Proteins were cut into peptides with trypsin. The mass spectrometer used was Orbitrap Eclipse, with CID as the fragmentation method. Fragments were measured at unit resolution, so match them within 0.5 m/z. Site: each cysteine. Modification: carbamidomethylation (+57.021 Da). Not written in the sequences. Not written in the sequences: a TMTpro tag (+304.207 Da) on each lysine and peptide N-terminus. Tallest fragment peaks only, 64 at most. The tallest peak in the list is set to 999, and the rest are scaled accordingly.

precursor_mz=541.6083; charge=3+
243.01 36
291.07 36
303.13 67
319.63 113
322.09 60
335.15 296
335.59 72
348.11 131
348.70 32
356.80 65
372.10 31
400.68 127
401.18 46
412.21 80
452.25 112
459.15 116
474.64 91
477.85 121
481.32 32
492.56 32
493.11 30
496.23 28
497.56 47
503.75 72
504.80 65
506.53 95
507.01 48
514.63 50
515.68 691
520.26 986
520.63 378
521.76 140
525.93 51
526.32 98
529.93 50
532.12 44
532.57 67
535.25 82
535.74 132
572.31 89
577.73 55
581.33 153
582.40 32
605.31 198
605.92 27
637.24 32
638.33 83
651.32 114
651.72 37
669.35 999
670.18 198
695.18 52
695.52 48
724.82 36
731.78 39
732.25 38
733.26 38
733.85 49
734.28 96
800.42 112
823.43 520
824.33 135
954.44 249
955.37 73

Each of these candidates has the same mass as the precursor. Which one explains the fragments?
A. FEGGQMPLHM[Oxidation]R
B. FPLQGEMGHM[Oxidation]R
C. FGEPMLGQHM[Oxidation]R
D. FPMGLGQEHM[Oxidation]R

A

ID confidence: 0.99
Peak labels: 319.63 = b3²⁺ | 322.09 = y2 | 335.15 = y5²⁺ | 400.68 = y6²⁺ | 412.21 = b5²⁺ | 452.25 = b1 | 459.15 = y3 | 477.85 = b6²⁺ | 526.32 = b7²⁺ | 535.74 = precursor-H2O³⁺ | 572.31 = y4 | 581.33 = b2 | 582.40 = b2 13C | 638.33 = b3 | 651.32 = b9²⁺ | 669.35 = y5 | 670.18 = y5 13C | 724.82 = b10²⁺ | 800.42 = y6 | 823.43 = b5 | 824.33 = b5 13C | 954.44 = b6 | 955.37 = b6 13C